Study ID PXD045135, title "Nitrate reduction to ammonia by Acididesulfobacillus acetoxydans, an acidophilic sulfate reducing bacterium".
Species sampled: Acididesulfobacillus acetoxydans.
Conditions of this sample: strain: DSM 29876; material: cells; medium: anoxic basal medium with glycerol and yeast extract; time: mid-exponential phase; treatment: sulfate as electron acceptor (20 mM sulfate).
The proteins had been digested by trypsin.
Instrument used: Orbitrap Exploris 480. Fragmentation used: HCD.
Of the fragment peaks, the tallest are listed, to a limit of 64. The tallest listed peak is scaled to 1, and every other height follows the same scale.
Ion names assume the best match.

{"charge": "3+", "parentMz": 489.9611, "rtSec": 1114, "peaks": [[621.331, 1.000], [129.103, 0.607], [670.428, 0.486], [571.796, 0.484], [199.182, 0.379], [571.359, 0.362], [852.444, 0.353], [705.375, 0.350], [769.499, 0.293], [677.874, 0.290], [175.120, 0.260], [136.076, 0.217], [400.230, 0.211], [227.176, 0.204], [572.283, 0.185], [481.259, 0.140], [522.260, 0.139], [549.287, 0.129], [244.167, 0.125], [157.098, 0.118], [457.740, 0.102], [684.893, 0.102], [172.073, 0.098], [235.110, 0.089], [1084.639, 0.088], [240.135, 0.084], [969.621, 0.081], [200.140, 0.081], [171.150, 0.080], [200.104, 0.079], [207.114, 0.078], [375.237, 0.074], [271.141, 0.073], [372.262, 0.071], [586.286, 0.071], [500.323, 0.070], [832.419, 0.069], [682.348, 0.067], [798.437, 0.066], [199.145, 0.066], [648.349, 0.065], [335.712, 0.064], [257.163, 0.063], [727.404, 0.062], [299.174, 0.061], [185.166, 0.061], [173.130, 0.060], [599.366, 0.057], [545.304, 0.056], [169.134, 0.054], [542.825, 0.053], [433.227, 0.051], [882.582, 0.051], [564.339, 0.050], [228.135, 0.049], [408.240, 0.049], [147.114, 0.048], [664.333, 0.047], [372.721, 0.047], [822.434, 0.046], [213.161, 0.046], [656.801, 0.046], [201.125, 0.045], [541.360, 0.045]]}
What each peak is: a2 = 129.103; y1 = 147.114; b2 = 157.098; y2 = 244.167; b3 = 271.141; int VAQ = 299.174; y6++ = 335.712; y3 = 372.262; y4 = 500.323; y10++ = 542.825; y5 = 571.359; b6 = 586.286; y11++ = 599.366; y6 = 670.428; b7-NH3 = 682.348; y13++ = 684.893; y7 = 769.499; b8 = 798.437; y8 = 882.582; y9 = 969.621; y10 = 1084.639
Ranking:
1. VGNLDSIVVAQKPK: 0.99
Mods: none | Formula: C65H114N18O20 | Bond coverage: 13 of 13 | From protein: Bifunctional enzyme IspD/IspF (ispDF, A0A8S0W1W6) | Protein positions: 399-412 | Organism: Acididesulfobacillus acetoxydans | Observed mass: 1466.861 Da
Likely also present: KFGVGVSMR, 2+, precursor 490.77. Ions: y1 = 175.120; y5 = 549.287; y6 = 648.349; y7 = 705.375; y8 = 852.444